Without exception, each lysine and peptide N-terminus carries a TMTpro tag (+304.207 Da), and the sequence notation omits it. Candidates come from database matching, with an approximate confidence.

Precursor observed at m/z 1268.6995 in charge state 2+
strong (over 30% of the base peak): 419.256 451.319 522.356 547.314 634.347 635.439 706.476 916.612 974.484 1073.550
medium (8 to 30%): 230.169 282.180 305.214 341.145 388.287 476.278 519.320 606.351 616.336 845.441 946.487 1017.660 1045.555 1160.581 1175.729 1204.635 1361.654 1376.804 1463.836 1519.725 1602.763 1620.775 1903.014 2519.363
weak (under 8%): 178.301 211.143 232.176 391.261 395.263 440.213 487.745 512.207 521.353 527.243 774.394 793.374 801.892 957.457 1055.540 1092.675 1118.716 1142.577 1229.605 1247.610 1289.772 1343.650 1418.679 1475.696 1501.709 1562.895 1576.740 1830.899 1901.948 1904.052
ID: NGASPNEVSSNGTTPLAIAK, 99%
PTMs: only the fixed ones
Molecular formula: C96[13C]14H184N26[15N]4O37
Theoretical neutral mass: 2535.3790 Da
Bond coverage: 17 of 19
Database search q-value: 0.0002
Protein: Ankyrin-1 (Ank1, Q02357)
Location: 752-771
Protein's organism: Mus musculus
Matched peaks: 211.143 -> int PL, 282.180 -> int PLA, 305.214 -> whole tag, 341.145 -> int PNE, 391.261 -> a1, 395.263 -> int PLAI, 419.256 -> b1, 440.213 -> int PNEV, 451.319 -> y1, 476.278 -> b2, 519.320 -> a3, 522.356 -> y2, 527.243 -> int PNEVS, 547.314 -> b3, 606.351 -> a4, 616.336 -> b4-H2O, 634.347 -> b4, 635.439 -> y3, 706.476 -> y4, 845.441 -> b6, 916.612 -> y6, 946.487 -> a7, 957.457 -> b7-NH3, 974.484 -> b7, 1017.660 -> y7, 1045.555 -> a8, 1055.540 -> b8-H2O, 1073.550 -> b8, 1118.716 -> y8, 1142.577 -> b9-H2O, 1160.581 -> b9, 1175.729 -> y9, 1229.605 -> b10-H2O, 1247.610 -> b10, 1289.772 -> y10, 1343.650 -> b11-H2O, 1361.654 -> b11, 1376.804 -> y11, 1418.679 -> b12, 1463.836 -> y12, 1501.709 -> b13-H2O, 1519.725 -> b13, 1562.895 -> y13, 1602.763 -> b14-H2O, 1620.775 -> b14, 1830.899 -> b16, 1901.948 -> b17

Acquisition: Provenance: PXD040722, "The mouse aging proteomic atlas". The analysed material came from Mus musculus. Experimental condition: strain: C57BL/6J; genotype: wild type; mixed in run: ages 6, 15, 24 and 30 months. Protease: trypsin. The experiment used Orbitrap Fusion Lumos as its mass spectrometer.